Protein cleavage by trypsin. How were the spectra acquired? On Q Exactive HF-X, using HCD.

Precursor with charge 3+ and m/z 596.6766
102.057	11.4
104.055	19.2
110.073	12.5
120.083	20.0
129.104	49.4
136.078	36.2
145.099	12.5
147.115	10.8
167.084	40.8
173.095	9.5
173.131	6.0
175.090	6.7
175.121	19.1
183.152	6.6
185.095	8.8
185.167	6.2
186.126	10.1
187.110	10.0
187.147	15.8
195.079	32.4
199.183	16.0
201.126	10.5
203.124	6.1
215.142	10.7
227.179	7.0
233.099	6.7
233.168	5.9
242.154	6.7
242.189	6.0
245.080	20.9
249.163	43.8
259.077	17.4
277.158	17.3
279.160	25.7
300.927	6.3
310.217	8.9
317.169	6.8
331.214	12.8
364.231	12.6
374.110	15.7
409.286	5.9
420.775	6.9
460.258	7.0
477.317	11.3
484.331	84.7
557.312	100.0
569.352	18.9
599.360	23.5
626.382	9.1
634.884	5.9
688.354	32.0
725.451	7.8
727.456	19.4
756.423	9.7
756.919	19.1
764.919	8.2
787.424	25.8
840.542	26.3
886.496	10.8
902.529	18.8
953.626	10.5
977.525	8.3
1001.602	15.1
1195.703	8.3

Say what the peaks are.
175.12 = y1 +R, 331.21 = y3 +VG, 460.26 = y4 +E, 557.31 = y5 +P, 279.16 = y5(2+), 688.35 = y6 +M, 787.42 = y7 +V, 886.50 = y8 +V, 1195.70 = y11 +PIV, 277.16 = b2 +YI, 902.53 = b8, 1001.60 = b9 +V, 249.16 = a2, 310.22 = internal PIV, 317.17 = internal MGK, 409.29 = internal PIVV, 102.06 = Imm-E, 104.06 = Imm-M, 136.08 = Imm-Y

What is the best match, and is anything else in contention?
YIMGKPIVVVMPEVGR [confident]
Likely interfering peptide: EM(ox)DEEWLLKDPIVR (3+, m/z 596.97): 484.33 = y4, 599.36 = y5, 727.46 = y6, 840.54 = y7, 953.63 = y8